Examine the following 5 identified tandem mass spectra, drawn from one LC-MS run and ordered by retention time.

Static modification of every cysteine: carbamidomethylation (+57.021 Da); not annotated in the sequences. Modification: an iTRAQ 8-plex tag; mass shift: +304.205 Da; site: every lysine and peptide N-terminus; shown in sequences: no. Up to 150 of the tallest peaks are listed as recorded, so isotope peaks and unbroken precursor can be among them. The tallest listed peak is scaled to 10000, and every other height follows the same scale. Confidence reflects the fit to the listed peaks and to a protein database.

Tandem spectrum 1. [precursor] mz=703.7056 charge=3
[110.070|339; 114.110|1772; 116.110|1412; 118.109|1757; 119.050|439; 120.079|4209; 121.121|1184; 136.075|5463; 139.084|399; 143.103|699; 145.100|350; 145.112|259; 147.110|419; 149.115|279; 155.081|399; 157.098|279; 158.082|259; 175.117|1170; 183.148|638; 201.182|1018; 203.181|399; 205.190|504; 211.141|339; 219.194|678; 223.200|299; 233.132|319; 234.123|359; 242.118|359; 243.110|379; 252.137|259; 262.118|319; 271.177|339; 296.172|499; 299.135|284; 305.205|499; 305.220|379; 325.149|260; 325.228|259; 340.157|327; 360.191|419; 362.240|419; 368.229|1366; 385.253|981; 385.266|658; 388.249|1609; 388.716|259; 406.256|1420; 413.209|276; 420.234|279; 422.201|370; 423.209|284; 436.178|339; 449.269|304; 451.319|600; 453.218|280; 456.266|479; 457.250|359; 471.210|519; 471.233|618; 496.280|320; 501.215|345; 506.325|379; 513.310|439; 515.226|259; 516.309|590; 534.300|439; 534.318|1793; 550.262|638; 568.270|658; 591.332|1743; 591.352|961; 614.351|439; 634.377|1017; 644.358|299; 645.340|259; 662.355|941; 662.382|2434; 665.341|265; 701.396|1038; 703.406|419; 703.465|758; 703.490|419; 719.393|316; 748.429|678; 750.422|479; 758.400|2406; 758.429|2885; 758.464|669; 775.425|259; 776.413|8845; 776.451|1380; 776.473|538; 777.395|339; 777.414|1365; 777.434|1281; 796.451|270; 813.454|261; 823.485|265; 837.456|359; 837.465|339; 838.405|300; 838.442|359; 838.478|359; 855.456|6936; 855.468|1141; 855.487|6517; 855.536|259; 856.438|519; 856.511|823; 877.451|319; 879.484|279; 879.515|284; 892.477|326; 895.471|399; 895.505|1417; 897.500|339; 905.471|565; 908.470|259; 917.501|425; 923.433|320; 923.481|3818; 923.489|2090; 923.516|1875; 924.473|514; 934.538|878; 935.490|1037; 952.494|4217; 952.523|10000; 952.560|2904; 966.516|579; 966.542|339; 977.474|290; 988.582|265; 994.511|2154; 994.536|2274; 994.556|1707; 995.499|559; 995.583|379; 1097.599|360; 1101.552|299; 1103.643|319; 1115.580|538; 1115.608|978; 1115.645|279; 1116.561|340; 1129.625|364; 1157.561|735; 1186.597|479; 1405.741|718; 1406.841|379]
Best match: TQGANFAYPPGSTQPIR
Probability correct: 99%
Other candidates: none found
Chemical formula: C87[13C]7H145N26[15N]O28
Precursor error: -0.4 ppm
Backbone bonds with an ion: 15 of 16
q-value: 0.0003
Ions assigned: y1 at 175.117, y3 at 385.253, y4 at 513.310, y5 at 614.351, y6 at 701.396, y7 at 758.429, y8 at 855.468, y9 at 952.523, y10 at 1115.580, y11 at 1186.597, b1 at 406.256, b2 at 534.318, b3 at 591.332, b4 at 662.382, b5 at 776.413, b6 at 923.489, b7 at 994.536, y2-NH3 at 271.177, y3-NH3 at 368.229, y4-NH3 at 496.280, y8-H2O at 837.456, y8-NH3 at 838.442, y9-NH3 at 935.490, b2-H2O at 516.309, b4-H2O at 644.358, b4-NH3 at 645.340, b5-H2O at 758.400, b6-H2O at 905.471, a2 at 506.325, a4 at 634.377, internal PG at 155.081, internal NF-CO at 234.123, internal GAN at 243.110, internal NF at 262.118, internal PPGSTQ at 568.270, immonium Y at 136.075, reporter at 114.110, reporter at 116.110, reporter at 118.109, reporter at 121.121

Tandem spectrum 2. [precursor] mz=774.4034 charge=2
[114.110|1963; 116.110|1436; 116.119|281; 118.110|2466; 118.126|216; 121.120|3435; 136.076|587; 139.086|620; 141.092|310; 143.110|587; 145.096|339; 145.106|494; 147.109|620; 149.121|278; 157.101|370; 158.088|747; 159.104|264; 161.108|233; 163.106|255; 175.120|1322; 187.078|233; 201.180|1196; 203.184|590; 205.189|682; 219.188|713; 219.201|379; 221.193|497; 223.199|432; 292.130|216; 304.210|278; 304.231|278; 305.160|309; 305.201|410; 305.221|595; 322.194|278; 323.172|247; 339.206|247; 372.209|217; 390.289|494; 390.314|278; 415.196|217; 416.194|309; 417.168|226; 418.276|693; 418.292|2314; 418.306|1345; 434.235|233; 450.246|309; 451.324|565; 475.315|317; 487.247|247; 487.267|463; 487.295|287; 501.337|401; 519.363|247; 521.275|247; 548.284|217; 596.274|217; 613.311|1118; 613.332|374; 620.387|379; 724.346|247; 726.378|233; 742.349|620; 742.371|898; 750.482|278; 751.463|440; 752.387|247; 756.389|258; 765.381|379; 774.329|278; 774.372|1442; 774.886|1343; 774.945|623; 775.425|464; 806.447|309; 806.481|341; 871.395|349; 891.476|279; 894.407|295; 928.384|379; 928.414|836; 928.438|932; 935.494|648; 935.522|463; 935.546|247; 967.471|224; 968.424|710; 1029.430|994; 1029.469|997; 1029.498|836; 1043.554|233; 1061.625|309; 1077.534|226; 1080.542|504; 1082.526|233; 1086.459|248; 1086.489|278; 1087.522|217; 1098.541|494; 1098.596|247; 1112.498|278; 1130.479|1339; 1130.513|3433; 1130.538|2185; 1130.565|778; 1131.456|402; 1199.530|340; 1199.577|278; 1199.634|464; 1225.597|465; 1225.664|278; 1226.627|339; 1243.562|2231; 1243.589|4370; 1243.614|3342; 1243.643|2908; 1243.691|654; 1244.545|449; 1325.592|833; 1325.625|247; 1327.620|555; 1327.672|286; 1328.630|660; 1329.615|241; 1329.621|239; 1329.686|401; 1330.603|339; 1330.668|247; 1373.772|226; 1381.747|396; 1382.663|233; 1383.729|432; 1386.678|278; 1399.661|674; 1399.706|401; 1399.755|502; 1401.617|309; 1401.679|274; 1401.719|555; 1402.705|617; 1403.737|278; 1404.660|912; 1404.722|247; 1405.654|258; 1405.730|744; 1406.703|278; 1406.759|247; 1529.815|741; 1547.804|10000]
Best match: LTTGEEYQFR
Probability correct: 99%
Other candidates: none found
Chemical formula: C62[13C]7H106N17[15N]O22
Precursor error: -0.8 ppm
Backbone bonds with an ion: 9 of 9
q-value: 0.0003
Ions assigned: y1 at 175.120, y3 at 450.246, y4 at 613.311, y5 at 742.349, y6 at 871.395, y7 at 928.414, y8 at 1029.469, y9 at 1130.513, b1 at 418.292, b3 at 620.387, b5 at 806.447, b6 at 935.494, b7 at 1098.541, b8 at 1226.627, y2-NH3 at 305.160, y4-NH3 at 596.274, y5-H2O at 724.346, y9-H2O at 1112.498, b2-H2O at 501.337, b7-H2O at 1080.542, prec at 1547.804, immonium Y at 136.076, reporter at 114.110, reporter at 116.110, reporter at 116.119, reporter at 118.110, reporter at 121.120

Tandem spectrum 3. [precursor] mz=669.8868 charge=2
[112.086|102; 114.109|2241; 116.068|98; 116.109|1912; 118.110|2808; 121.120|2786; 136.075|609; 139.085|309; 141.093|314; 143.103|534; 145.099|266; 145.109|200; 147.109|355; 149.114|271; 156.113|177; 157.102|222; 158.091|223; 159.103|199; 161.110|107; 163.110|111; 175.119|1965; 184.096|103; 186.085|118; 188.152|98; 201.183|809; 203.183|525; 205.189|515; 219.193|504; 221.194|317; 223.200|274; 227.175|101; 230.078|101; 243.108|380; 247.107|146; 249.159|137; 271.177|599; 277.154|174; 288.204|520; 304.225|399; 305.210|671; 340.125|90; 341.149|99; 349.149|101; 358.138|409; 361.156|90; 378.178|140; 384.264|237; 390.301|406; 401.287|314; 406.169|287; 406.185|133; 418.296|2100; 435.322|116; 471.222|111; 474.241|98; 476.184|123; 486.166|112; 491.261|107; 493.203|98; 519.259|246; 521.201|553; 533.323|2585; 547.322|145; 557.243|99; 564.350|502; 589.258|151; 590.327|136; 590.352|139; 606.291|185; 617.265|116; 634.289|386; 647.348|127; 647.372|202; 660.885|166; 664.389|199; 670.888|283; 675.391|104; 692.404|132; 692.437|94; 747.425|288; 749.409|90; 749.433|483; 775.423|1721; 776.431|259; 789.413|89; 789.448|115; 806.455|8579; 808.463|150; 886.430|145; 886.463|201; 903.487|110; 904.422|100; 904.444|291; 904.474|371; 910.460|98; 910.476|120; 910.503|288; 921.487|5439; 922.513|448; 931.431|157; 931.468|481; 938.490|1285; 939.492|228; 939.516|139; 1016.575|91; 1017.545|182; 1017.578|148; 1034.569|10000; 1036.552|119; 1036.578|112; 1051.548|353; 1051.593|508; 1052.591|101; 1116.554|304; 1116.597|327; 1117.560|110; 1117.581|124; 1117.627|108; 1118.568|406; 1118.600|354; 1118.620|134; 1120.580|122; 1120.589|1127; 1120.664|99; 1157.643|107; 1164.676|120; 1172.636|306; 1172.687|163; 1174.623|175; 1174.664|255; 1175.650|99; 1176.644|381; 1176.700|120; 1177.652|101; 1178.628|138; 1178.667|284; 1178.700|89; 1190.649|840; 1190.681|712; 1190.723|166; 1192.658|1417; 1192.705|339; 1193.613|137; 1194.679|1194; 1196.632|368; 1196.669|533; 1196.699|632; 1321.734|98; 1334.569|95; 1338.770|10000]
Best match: IDGGQYILR
Probability correct: 99%
Other candidates: none found
Chemical formula: C53[13C]7H99N16[15N]O17
Precursor error: -1.5 ppm
Backbone bonds with an ion: 8 of 8
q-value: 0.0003
Ions assigned: y1 at 175.119, y2 at 288.204, y3 at 401.287, y4 at 564.350, y5 at 692.404, y6 at 749.433, y7 at 806.455, y8 at 921.487, b1 at 418.296, b2 at 533.323, b3 at 590.352, b4 at 647.372, b5 at 775.423, b6 at 938.490, b7 at 1051.593, b8 at 1164.676, y1-NH3 at 158.091, y2-NH3 at 271.177, y3-NH3 at 384.264, y4-NH3 at 547.322, y5-NH3 at 675.391, y7-NH3 at 789.413, y8-H2O at 903.487, y8-NH3 at 904.444, b7-NH3 at 1034.569, a1 at 390.301, prec-H2O(2+) at 660.885, prec at 1338.770, internal DGG at 230.078, internal GGQ at 243.108, internal GQY at 349.149, internal DGGQ at 358.138, immonium R-NH3 at 112.086, immonium Y at 136.075, reporter at 114.109, reporter at 116.109, reporter at 118.110, reporter at 121.120, b5 M+1 at 776.431, b6 M+1 at 939.492, b7 M+1 at 1052.591

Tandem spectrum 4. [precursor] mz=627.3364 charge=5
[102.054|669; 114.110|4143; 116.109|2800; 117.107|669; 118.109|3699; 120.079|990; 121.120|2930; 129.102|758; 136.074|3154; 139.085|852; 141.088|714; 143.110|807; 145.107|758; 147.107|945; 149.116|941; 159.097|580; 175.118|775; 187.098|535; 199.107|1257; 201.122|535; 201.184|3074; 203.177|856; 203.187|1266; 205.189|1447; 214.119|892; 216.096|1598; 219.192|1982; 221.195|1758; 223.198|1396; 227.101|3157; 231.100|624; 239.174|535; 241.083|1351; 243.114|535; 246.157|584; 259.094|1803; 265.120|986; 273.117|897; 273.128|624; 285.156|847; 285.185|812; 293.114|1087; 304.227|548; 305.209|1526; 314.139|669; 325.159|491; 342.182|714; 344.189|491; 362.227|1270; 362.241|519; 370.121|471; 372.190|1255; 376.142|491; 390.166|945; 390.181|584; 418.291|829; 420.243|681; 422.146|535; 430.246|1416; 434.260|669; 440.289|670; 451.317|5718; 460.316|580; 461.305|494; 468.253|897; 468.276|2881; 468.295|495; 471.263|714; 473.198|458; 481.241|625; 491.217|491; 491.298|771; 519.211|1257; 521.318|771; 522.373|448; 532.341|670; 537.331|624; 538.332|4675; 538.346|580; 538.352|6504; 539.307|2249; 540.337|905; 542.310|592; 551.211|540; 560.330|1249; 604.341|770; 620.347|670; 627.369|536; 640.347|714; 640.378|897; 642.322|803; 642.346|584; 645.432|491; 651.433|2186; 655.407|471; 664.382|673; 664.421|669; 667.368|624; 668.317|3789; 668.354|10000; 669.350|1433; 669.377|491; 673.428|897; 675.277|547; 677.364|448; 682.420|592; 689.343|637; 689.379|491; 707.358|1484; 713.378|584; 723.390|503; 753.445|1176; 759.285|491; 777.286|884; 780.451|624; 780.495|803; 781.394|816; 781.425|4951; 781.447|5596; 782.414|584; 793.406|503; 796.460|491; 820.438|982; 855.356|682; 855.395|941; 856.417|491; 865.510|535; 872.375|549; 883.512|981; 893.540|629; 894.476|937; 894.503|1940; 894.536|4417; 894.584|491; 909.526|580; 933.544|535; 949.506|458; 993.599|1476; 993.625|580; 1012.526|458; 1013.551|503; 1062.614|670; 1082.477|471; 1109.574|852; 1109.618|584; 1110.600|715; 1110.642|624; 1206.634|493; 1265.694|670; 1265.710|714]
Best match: YAELLVSQGVVNQPEYEEEISK
Probability correct: 90%
Other candidates: none found
Chemical formula: C126[13C]14H222N32[15N]2O46
Precursor error: -1.0 ppm
Backbone bonds with an ion: 11 of 21
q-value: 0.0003
Ions assigned: y1 at 451.317, y2 at 538.352, y3 at 651.433, y5 at 909.526, b1 at 468.276, b2 at 539.307, b3 at 668.354, b4 at 781.447, b5 at 894.536, b6 at 993.599, b9 at 1265.710, y2-NH3 at 521.318, b7-H2O at 1062.614, a1 at 440.289, a4 at 753.445, internal QGV at 285.156, internal VSQG at 372.190, internal PEY at 390.166, internal PEYE at 519.211, immonium E at 102.054, immonium Y at 136.074, reporter at 114.110, reporter at 116.109, reporter at 117.107, reporter at 118.109, reporter at 121.120

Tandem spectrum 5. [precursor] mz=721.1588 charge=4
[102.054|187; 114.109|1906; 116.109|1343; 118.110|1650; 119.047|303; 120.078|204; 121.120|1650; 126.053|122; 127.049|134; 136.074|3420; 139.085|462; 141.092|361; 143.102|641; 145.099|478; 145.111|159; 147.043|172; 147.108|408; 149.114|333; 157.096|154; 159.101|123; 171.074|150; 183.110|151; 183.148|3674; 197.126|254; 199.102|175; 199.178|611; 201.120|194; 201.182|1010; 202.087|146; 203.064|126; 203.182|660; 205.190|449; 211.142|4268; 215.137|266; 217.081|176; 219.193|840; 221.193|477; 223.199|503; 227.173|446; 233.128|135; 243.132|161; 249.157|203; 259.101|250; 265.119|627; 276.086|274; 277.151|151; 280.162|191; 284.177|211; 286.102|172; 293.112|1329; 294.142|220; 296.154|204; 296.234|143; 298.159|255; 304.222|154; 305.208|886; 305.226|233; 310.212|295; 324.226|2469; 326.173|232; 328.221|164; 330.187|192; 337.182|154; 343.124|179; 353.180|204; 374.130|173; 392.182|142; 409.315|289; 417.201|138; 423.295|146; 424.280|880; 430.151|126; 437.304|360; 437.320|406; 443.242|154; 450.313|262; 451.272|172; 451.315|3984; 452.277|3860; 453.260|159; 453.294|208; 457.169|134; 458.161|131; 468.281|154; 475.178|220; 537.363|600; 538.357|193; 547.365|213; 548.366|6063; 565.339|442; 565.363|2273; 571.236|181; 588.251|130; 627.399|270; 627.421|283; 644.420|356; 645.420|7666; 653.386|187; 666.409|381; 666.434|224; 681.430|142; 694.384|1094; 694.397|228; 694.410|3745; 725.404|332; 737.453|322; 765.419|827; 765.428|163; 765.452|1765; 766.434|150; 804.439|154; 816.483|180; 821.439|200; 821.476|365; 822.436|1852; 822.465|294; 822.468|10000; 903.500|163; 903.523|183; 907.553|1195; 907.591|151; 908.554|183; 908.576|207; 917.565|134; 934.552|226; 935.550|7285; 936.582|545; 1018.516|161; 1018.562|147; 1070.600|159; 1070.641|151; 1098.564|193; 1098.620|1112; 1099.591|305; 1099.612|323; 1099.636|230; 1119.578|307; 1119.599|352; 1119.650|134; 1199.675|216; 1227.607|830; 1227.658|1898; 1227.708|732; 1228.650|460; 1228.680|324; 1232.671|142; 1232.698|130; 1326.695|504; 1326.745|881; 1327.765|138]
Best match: FLEAGIYEVPIIITDSGNPPK
Probability correct: 99%
Other candidates: none found
Chemical formula: C120[13C]14H213N29[15N]2O38
Precursor error: -1.3 ppm
Backbone bonds with an ion: 17 of 20
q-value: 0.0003
Ions assigned: y1 at 451.315, y2 at 548.366, y3 at 645.420, y5 at 816.483, y6 at 903.523, y7 at 1018.562, y8 at 1119.599, y9 at 1232.671, b1 at 452.277, b2 at 565.363, b3 at 694.410, b4 at 765.452, b5 at 822.468, b6 at 935.550, b7 at 1098.620, b8 at 1227.658, b9 at 1326.745, y10-H2O at 1327.765, b2-H2O at 547.365, a1 at 424.280, a2 at 537.363, a3 at 666.409, a4 at 737.453, a6 at 907.553, internal PI-CO at 183.148, internal PI at 211.142, internal TD at 217.081, internal LE at 243.132, internal YE-CO at 265.119, internal YE at 293.112, internal VPI at 310.212, internal PII at 324.226, internal EVP at 326.173, internal IIT at 328.221, internal DSGN at 374.130, internal YEV at 392.182, internal ITDS at 417.201, internal VPII at 423.295, internal PIIIT at 538.357, internal PIIITD at 653.386, immonium E at 102.054, immonium Y at 136.074, reporter at 114.109, reporter at 116.109, reporter at 118.110, reporter at 121.120, a6 M+1 at 908.554

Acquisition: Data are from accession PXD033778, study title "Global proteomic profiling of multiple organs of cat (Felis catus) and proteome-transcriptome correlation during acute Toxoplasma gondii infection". The sample originates from Felis catus. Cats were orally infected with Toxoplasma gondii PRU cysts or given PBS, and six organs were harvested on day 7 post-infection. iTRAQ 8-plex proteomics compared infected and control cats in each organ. The sample: time: 7 days post-infection. Proteolysis was carried out with trypsin. Source instrument: TripleTOF 5600.